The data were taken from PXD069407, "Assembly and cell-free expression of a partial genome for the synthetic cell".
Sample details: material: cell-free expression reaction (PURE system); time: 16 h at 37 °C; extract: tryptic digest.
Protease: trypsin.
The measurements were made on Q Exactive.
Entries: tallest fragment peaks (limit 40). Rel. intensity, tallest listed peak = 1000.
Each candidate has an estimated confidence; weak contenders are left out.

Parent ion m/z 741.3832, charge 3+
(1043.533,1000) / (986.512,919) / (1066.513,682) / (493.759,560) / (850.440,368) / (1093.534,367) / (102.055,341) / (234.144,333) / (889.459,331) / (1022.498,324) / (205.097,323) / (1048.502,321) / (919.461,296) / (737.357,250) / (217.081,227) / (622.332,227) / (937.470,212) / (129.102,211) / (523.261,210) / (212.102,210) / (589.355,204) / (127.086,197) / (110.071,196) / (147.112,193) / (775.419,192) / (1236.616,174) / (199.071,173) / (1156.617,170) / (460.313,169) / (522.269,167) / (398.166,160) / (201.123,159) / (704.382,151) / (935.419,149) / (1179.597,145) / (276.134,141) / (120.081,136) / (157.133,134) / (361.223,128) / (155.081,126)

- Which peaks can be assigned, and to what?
  102.055 -> imm(E), 110.071 -> imm(H), 127.086 -> internal-GP-CO, 129.102 -> y1-H2O, 147.112 -> y1, 155.081 -> internal-GP, 199.071 -> internal-SE-H2O, 201.123 -> b2, 212.102 -> internal-PN, 217.081 -> internal-SE, 234.144 -> y2, 398.166 -> internal-PNAD, 460.313 -> y4, 493.759 -> y9^2+, 522.269 -> y10^2+, 523.261 -> b5, 589.355 -> y5, 622.332 -> b6, 704.382 -> y6, 737.357 -> b7, 775.419 -> y7, 850.440 -> b8, 889.459 -> y8, 919.461 -> b9-H2O, 937.470 -> b9, 986.512 -> y9, 1043.533 -> y10, 1048.502 -> b10-H2O, 1066.513 -> b10, 1156.617 -> y11, 1179.597 -> b11, 1236.616 -> b12

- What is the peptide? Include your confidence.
  1) ISHGQVDLSELGPNADELLSK (confident)